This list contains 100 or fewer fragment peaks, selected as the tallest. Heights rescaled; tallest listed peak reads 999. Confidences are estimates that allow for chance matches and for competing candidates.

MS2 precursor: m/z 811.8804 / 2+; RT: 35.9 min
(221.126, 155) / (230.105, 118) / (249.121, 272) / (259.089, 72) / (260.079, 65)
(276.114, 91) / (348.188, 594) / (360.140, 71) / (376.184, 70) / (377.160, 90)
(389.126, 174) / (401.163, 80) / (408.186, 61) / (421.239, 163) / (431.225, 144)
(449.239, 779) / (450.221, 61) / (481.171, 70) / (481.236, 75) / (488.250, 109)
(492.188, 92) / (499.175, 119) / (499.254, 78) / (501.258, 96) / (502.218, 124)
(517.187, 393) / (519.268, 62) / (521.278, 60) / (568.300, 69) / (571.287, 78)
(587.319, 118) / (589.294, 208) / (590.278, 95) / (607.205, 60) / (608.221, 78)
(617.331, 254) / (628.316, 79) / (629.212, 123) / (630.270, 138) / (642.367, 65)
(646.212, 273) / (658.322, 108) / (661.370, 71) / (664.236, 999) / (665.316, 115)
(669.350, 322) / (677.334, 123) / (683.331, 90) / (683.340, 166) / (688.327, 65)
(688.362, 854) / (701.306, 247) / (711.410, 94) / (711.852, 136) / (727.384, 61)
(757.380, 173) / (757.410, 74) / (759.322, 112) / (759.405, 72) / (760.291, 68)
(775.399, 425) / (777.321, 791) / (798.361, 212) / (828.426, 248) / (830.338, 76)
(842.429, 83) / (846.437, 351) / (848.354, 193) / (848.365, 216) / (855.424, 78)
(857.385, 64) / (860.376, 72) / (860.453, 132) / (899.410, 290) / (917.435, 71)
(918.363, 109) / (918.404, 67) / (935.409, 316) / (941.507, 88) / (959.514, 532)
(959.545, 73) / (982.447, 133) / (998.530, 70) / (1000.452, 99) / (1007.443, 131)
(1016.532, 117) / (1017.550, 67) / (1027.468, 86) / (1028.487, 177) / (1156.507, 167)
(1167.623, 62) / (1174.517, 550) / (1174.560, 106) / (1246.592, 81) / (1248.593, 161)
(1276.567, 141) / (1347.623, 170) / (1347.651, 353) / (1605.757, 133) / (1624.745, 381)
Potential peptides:
#1 TFVTPAASALGDDTQE - 0.99
PTMs: none
Chemical formula: C69H107N17O28
Error: -0.6 ppm
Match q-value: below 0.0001
From protein: LPS-assembly protein LptD (lptD, A0A0H3CA88)
Order not shown by the fragments: T1-F2, P5-A6, Q15-E16
Labelled peaks: [(276.114, "y2"), (377.160, "y3"), (492.188, "y4"), (607.205, "y5"), (664.236, "y6"), (777.321, "y7"), (848.365, "y8"), (935.409, "y9"), (1174.517, "y12"), (249.121, "b2"), (348.188, "b3"), (449.239, "b4"), (617.331, "b6"), (688.362, "b7"), (775.399, "b8"), (846.437, "b9"), (959.514, "b10"), (1016.532, "b11"), (1246.592, "b13"), (1347.651, "b14"), (259.089, "y2-NH3"), (360.140, "y3-NH3"), (759.322, "y7-H2O"), (760.291, "y7-NH3"), (830.338, "y8-H2O"), (918.363, "y9-NH3"), (1156.507, "y12-H2O"), (431.225, "b4-H2O"), (757.380, "b8-H2O"), (828.426, "b9-H2O"), (941.507, "b10-H2O"), (998.530, "b11-H2O"), (221.126, "a2"), (421.239, "a4"), (389.126, "int. GDDT"), (401.163, "int. LGDD")]

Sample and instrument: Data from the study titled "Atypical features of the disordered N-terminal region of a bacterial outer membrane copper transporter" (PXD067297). Sample origin: Caulobacter vibrioides NA1000. The proteins had been digested by trypsin. Analysis was carried out on timsTOF Pro.